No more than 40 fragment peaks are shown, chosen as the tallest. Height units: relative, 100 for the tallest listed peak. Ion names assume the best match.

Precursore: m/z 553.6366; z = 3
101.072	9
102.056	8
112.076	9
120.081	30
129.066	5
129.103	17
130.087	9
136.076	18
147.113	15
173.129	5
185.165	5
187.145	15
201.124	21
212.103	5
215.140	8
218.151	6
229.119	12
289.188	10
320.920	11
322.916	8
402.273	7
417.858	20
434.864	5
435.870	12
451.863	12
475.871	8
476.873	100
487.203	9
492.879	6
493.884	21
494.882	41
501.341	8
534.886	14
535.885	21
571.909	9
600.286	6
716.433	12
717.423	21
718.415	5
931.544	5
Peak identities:
m/z 101.072: Q immonium
m/z 102.056: E immonium
m/z 129.103: y1-H2O+
m/z 130.087: y1-NH3+
m/z 147.113: y1+
m/z 201.124: a2+
m/z 218.151: y2+
m/z 229.119: b2+
m/z 289.188: y3+
m/z 402.273: y4+
m/z 487.203: b4+
m/z 501.341: y5+
m/z 600.286: b5+
m/z 717.423: y7+
m/z 931.544: y9+
Possible identities:
1. VEEEIQTLSQ(+0.98)VLAAK (confidence 0.70)
2. VEEEIQ(+0.98)TLSQVLAAK (confidence 0.25)
Organism: Homo sapiens

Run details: Source species: Homo sapiens. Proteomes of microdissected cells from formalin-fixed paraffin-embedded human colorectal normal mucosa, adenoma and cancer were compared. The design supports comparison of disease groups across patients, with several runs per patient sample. Experimental condition: material: colorectal tissue, microdissected cells (FFPE); clinical group: normal mucosa. Cleavage enzyme: trypsin. Note that fragmentation was by HCD.